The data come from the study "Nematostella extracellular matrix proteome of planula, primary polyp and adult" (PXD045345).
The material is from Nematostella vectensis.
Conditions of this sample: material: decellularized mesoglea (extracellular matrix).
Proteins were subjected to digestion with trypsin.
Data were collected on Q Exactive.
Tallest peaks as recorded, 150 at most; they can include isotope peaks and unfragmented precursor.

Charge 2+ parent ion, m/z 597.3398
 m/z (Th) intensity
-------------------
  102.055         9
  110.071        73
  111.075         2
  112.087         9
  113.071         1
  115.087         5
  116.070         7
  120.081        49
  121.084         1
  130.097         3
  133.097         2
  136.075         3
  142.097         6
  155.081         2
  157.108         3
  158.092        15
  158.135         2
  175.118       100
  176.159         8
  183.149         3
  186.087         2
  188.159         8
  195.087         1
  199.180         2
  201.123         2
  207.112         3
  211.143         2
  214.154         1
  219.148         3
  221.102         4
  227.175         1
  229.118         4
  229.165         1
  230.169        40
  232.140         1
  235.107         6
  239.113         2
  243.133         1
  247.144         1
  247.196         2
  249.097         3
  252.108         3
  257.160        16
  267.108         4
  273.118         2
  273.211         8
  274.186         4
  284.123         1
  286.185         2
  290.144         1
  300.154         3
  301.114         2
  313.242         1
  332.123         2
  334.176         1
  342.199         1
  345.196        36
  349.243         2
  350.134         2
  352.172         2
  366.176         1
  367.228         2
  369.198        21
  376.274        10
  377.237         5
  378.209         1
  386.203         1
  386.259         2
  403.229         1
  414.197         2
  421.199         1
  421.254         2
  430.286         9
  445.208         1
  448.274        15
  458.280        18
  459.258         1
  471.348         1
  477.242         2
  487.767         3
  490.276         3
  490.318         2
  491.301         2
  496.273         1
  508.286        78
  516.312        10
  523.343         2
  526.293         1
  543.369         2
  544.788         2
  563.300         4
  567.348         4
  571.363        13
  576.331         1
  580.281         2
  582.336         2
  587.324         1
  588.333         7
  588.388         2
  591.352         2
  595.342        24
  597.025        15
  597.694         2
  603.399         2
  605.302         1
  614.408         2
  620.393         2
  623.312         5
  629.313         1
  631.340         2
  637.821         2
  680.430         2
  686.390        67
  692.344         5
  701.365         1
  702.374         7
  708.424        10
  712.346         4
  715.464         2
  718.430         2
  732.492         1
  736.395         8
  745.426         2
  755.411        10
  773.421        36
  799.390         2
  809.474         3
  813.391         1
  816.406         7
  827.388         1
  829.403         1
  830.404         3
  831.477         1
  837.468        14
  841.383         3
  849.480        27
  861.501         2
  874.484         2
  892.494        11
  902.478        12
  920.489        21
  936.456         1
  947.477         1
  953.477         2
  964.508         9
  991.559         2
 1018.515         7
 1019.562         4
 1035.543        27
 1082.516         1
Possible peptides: {"(tmt)-DIIDSFVR": "confident"}
Modified residues: a TMT 6/10/11-plex tag on the N-terminus
Precursor mass error: -0.4 ppm
Explained intensity: 58%
Bond coverage: 7 of 7
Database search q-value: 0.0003
Protein match: AAA+ ATPase domain-containing protein (NEMVEDRAFT_v1g245829, A7SK91)
Order taken from the database: none
Peaks accounted for:
112.09 → imm(R-NH3)
120.08 → imm(F)
121.08 → imm(F) M+1
157.11 → y1-H2O
158.09 → y1-NH3
175.12 → y1
199.18 → internal-II-CO
201.12 → internal-ID-CO
207.11 → internal-SF-CO
219.15 → internal-FV-CO
227.18 → internal-II
229.12 → internal-ID
230.17 → whole tag
235.11 → internal-SF
247.14 → internal-FV
257.16 → y2-NH3
274.19 → y2
332.12 → internal-DSF-H2O
334.18 → internal-SFV
342.20 → internal-IID
345.20 → b1
350.13 → internal-DSF
421.25 → y3
430.29 → a2
458.28 → b2
490.28 → y4-H2O
508.29 → y4
543.37 → a3
571.36 → b3
588.33 → parent-H2O++
605.30 → y5-H2O
623.31 → y5
686.39 → b4
736.40 → y6
745.43 → a5
755.41 → b5-H2O
773.42 → b5
831.48 → y7-H2O
849.48 → y7
892.49 → a6
902.48 → b6-H2O
920.49 → b6
991.56 → a7
1019.56 → b7